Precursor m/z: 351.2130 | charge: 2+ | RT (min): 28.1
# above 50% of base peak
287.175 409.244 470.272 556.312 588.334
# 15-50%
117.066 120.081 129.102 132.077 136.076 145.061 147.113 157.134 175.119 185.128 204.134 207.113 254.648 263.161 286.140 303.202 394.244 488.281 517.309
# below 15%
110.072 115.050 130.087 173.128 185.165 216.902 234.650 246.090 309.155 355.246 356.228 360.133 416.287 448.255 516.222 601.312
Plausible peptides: {"LGDLVGK": 0.99}
PTMs: none | Elemental formula: C31H56N8O10 | Theoretical neutral mass: 700.4119 Da | Share of listed intensity explained: 21% | Bond coverage: 5 of 6 | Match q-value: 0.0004 | Protein match: Nucleosome assembly protein (A0A0F7SVD0) | Position in protein: 66-72 | Species: Phaffia rhodozyma | Stretches of unproven order: G2-D3
Fragment annotation: 129.102 [y1-H2O] | 130.087 [y1-NH3] | 147.113 [y1] | 204.134 [y2] | 286.140 [b3] | 303.202 [y3] | 416.287 [y4] | 588.334 [y6]

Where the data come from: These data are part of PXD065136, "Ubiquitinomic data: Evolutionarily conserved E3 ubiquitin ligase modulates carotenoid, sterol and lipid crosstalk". Sample species: Phaffia rhodozyma. The study asks how the E3 ubiquitin ligase PTR1 regulates carotenoid, sterol and lipid metabolism in the astaxanthin-producing yeast Xanthophyllomyces dendrorhous. Ubiquitinated peptides from wild-type strain CBS 6938 cells were compared with those from a PTR1-disrupted mutant. Recorded for this sample: strain: CBS 6938; material: cells; time: 12 h culture; extract: K-ε-GG ubiquitin remnant peptide enrichment. Digestion protease: trypsin. Spectra were recorded on Q Exactive HF-X using HCD fragmentation.